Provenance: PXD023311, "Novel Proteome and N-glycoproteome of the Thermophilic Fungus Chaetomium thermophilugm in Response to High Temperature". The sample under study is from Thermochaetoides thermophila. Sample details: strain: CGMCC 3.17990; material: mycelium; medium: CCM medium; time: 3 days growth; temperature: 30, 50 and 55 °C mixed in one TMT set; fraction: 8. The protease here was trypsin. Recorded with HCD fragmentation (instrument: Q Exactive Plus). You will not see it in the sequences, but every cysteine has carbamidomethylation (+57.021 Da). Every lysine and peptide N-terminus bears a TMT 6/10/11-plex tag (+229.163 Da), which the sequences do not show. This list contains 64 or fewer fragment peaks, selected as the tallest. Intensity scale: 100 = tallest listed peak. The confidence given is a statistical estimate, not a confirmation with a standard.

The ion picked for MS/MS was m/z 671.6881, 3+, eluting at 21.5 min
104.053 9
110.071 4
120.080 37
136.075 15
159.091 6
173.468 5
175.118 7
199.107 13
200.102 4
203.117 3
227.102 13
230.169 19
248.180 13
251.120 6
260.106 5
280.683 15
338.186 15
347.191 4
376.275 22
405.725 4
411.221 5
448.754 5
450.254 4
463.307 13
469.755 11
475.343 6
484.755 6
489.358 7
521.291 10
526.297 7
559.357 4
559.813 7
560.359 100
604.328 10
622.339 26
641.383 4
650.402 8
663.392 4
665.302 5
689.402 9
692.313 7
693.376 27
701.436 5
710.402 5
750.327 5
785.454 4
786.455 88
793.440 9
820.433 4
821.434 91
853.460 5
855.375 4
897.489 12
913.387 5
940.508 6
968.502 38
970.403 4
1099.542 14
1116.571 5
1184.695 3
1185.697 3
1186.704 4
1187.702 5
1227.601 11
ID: GYATAQFMQPEPSK (confidence 0.99)
PTMs: only the fixed ones | Elemental formula: C85[13C]8H143N19[15N]2O26S | Monoisotopic mass: 2012.0443 Da | Precursor mass error: -0.9 ppm | Intensity explained: 75% | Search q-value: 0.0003 | Measured neutral mass: 2012.042 Da
Fragment matches: immonium M (104.053), immonium F (120.080), immonium Y (136.075), internal PE-CO (199.107), internal AQ (200.102), internal PE (227.102), tag ion (230.169), internal MQ (260.106), y3++ (280.683), y1 (376.275), y6-H2O++ (448.754), b2 (450.254), y2 (463.307), b3 (521.291), y3 (560.359), b4-H2O (604.328), b4 (622.339), y4 (689.402), b5 (693.376), y5 (786.455), a6 (793.440), b6 (821.434), y6-NH3 (897.489), a7 (940.508), b7 (968.502), b8 (1099.542), b9 (1227.601)